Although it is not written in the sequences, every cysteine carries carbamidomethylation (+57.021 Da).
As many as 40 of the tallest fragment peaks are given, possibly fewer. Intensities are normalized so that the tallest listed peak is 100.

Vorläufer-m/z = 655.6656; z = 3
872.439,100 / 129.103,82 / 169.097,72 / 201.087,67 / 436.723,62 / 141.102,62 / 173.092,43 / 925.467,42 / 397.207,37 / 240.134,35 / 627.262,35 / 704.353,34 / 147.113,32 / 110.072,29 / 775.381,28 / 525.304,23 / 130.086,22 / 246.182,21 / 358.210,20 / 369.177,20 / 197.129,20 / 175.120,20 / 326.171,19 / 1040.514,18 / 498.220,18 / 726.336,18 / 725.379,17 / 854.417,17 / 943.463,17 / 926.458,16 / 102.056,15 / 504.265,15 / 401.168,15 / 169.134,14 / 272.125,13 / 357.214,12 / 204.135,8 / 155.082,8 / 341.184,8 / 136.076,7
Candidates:
#1 AEAEKPVEAPAPAAEEEVK, secure, 99%
Modifications: none; Error: +0.6 ppm; Share of listed intensity explained: 88%; Cleavages seen: 13 of 18; From protein: Translation initiation factor 4B (NCU00457, Q7RXY7); Residues: 412-430; Species: Neurospora crassa; Measured neutral mass: 1963.975 Da
Ions assigned:
872.439,100 "y8" / 129.103,82 "y1-18" / 169.097,72 "AP internal" / 201.087,67 "b2" / 436.723,62 "y8^2+" / 141.102,62 "AP-28 internal" / 173.092,43 "a2" / 925.467,42 "b9" / 397.207,37 "PVEA internal" / 240.134,35 "APA internal" / 627.262,35 "PAAEEE internal" / 704.353,34 "y6" / 147.113,32 "y1" / 110.072,29 "?" / 775.381,28 "y7" / 525.304,23 "?" / 130.086,22 "y1-17" / 246.182,21 "y2" / 358.210,20 "?" / 369.177,20 "EAPA internal" / 197.129,20 "PV internal" / 175.120,20 "?" / 326.171,19 "PVE internal" / 1040.514,18 "y10" / 498.220,18 "PAAEE internal" / 726.336,18 "?" / 725.379,17 "b7" / 854.417,17 "b8" / 943.463,17 "y9" / 926.458,16 "y9-17" / 102.056,15 "imm. E" / 504.265,15 "y4" / 401.168,15 "b4" / 169.134,14 "PV-28 internal" / 272.125,13 "b3" / 357.214,12 "y3-18" / 204.135,8 "?" / 155.082,8 "?" / 341.184,8 "?" / 136.076,7 "?"

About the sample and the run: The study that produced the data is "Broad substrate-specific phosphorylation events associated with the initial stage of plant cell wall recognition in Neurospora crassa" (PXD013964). Source species: Neurospora crassa. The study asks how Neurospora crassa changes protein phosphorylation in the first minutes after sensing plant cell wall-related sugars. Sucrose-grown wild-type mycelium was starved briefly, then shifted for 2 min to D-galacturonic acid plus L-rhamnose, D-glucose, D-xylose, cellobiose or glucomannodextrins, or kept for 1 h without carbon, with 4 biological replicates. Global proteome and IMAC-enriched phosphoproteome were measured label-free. Sample conditions: strain: FGSC 2489; genotype: wild type; medium: Vogel's salts, pre-grown on 2% sucrose; treatment: D-galacturonic acid + L-rhamnose; dose: 1 mM each; time: 2 minute. The proteins had been digested by trypsin. Measurements were performed with Q Exactive as the instrument.